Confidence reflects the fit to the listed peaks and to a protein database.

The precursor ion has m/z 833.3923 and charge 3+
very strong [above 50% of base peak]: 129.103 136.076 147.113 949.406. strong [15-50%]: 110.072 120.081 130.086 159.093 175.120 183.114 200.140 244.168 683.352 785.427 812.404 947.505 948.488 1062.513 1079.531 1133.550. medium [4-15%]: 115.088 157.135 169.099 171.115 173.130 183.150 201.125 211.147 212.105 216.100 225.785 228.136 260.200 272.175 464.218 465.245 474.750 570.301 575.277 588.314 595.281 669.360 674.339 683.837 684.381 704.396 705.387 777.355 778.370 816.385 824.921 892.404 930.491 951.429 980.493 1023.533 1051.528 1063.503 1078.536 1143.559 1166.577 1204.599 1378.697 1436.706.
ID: RVQ(+0.98)LADTYMSQAALGDANQDAMK (confidence 0.85)
Formula: C103H168N30O38S2
Calculated mass: 2497.1577 Da
Mass error: -1.1 ppm
Share of listed intensity explained: 51%
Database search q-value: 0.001
Stretches of unproven order: R1-D6, Q11-A12, A17-Q19, D20-M22
Assigned peaks: imm. Y (136.076), y1-H2O (129.103), y9 (949.406), y1 (147.113), b8 (948.488), b2-NH3^2 (120.081), b7 (785.427), y1-NH3 (130.086), b9 (1079.531), b9-NH3 (1062.513), y11 (1133.550), b12-H2O^2 (674.339), y8 (892.404), a9 (1051.528), b10 (1166.577), b6 (684.381), b8^2 (474.750), b13 (1436.706), y7 (777.355), b10-NH3^2 (575.277), y4 (464.218), b8-H2O (930.491)

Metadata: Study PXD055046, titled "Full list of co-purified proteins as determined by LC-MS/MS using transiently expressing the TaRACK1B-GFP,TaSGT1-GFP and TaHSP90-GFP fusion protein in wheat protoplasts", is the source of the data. Organism of origin: Triticum aestivum. Experimental condition: material: protoplasts; genotype: transient expression of TaSGT1-GFP; treatment: bait TaSGT1-GFP; time: 16 h after transfection; extract: immunoprecipitation eluate. Proteolysis: trypsin. Peptides were fragmented with HCD.